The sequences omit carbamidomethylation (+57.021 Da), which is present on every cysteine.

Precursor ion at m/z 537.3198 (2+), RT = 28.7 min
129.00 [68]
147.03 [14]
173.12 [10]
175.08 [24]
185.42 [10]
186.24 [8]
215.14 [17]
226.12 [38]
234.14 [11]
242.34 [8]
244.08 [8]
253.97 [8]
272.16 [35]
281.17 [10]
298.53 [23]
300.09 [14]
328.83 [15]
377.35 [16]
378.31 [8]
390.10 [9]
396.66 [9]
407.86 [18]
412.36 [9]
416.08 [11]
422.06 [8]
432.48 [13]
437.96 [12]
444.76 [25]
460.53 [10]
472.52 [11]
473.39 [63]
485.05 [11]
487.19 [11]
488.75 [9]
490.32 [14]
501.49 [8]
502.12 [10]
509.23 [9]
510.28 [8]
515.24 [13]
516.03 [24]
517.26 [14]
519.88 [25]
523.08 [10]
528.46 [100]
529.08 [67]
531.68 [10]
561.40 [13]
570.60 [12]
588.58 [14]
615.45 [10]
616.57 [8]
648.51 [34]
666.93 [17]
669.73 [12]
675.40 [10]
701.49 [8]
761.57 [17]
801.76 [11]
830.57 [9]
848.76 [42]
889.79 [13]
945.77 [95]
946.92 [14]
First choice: KPSLSALTTR
P(correct): 99%
Modifications: none
Molecular formula: C46H84N14O15
Calculated mass: 1072.6241 Da
Precursor mass error: +0.9 ppm
Share of listed intensity explained: 38%
Observed mass: 1072.625 Da
Stretches of unproven order: none
Fragment matches:
129.00 [68] n/a
147.03 [14] n/a
173.12 [10] n/a
175.08 [24] y1
185.42 [10] n/a
186.24 [8] n/a
215.14 [17] n/a
226.12 [38] b2
234.14 [11] n/a
242.34 [8] n/a
244.08 [8] n/a
253.97 [8] n/a
272.16 [35] n/a
281.17 [10] n/a
298.53 [23] n/a
300.09 [14] n/a
328.83 [15] n/a
377.35 [16] y3
378.31 [8] n/a
390.10 [9] n/a
396.66 [9] n/a
407.86 [18] n/a
412.36 [9] n/a
416.08 [11] n/a
422.06 [8] n/a
432.48 [13] n/a
437.96 [12] n/a
444.76 [25] n/a
460.53 [10] n/a
472.52 [11] n/a
473.39 [63] y9^2
485.05 [11] n/a
487.19 [11] n/a
488.75 [9] n/a
490.32 [14] y4
501.49 [8] n/a
502.12 [10] n/a
509.23 [9] n/a
510.28 [8] n/a
515.24 [13] n/a
516.03 [24] n/a
517.26 [14] n/a
519.88 [25] n/a
523.08 [10] n/a
528.46 [100] prec-H2O^2
529.08 [67] n/a
531.68 [10] n/a
561.40 [13] y5
570.60 [12] n/a
588.58 [14] n/a
615.45 [10] n/a
616.57 [8] n/a
648.51 [34] y6
666.93 [17] n/a
669.73 [12] n/a
675.40 [10] n/a
701.49 [8] n/a
761.57 [17] y7
801.76 [11] n/a
830.57 [9] n/a
848.76 [42] y8
889.79 [13] n/a
945.77 [95] y9
946.92 [14] y9 13C

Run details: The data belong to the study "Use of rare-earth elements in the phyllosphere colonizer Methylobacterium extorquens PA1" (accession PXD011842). Biological source: Methylorubrum extorquens PA1. Conditions of this sample: strain: PA1; material: bacterial cells. enzyme=trypsin. For these measurements the instrument was Orbitrap Fusion and fragmentation was done by HCD. Low-resolution MS/MS; allow 0.5 m/z on fragment masses.